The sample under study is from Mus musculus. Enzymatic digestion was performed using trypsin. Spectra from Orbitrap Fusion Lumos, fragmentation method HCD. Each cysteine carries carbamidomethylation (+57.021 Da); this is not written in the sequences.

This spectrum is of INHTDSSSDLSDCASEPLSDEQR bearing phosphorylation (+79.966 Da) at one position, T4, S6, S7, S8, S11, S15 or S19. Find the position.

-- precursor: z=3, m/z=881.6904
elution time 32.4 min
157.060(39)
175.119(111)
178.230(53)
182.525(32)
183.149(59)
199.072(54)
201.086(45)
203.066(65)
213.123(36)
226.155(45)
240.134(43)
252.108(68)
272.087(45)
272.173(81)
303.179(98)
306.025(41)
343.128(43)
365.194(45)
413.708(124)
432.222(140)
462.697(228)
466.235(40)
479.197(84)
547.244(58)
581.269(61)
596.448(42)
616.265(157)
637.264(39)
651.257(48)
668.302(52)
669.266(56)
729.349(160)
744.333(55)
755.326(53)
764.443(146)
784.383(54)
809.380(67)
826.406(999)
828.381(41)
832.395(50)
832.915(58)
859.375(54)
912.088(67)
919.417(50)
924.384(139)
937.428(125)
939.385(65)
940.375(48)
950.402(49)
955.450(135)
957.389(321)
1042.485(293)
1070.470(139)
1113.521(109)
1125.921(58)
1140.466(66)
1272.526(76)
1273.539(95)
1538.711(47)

The evidence from y7(2+) at 462.697 and y7 at 924.384 fits S19 and not S15. Judged by y7(2+) at 462.697, y7 at 924.384 and b12 at 1272.526, the fit is to S19 and not to S11. S19 accounts for y7(2+) at 462.697, b9 at 957.389 and b10 at 1070.470, which S8 cannot do. Assigned site S19: INHTDSSSDLSDCASEPLS(ph)DEQR.

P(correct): 99%
Matched peaks: 175.119 is y1, 303.179 is y2, 432.222 is y3, 547.244 is y4, 924.384 is y7, 462.697 is y7(2+), 1140.466 is y9, 365.194 is b3, 466.235 is b4, 581.269 is b5, 668.302 is b6, 755.326 is b7, 957.389 is b9, 479.197 is b9(2+), 1070.470 is b10, 1272.526 is b12, 616.265 is y5-H3PO4, 729.349 is y6-H3PO4, 826.406 is y7-H3PO4, 413.708 is y7-H3PO4(2+), 955.450 is y8-H3PO4, 1042.485 is y9-H3PO4, 1113.521 is y10-H3PO4, 1273.539 is y11-H3PO4, 939.385 is b9-H2O, 940.375 is b9-NH3, 203.066 is int(DS), 252.108 is int(NH)